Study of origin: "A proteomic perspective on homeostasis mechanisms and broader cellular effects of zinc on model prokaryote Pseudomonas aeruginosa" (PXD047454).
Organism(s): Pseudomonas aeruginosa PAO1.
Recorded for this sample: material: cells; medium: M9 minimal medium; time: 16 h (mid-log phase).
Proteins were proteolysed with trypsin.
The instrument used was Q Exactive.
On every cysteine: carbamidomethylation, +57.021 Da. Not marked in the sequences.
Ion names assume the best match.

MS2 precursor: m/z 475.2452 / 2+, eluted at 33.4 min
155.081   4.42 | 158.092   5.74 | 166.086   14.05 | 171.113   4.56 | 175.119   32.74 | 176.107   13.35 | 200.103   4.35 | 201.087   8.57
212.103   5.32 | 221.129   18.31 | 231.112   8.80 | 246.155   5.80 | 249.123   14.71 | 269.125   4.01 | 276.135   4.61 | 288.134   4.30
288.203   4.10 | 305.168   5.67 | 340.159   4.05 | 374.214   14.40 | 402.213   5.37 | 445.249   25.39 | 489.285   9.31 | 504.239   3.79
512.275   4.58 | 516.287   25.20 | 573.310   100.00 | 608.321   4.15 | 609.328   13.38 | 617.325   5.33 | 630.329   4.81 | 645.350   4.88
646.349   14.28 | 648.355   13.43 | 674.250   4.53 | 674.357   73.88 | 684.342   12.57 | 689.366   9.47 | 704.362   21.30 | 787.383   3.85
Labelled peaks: 175.12: y1, 374.21: y3, 445.25: y4, 516.29: y5, 573.31: y6, 674.36: y7, 276.14: b3, 158.09: y1-NH3, 402.21: y8-H2O²⁺, 200.10: internal AQ, 221.13: internal FT-CO, 231.11: internal FT-H2O, 249.12: internal FT
Candidates:
1. GAFTGAAAQR (confidence 0.99)
PTMs: none | Chemical formula: C40H64N14O13 | Monoisotopic mass: 948.4777 Da | Cleavages seen: 6 of 9 | Protein match: DNA-binding transcriptional regulator NtrC (ntrC, Q9HU59) | Protein positions: 216-225 | Residues whose order the peaks leave open: G1-F3, A8-Q9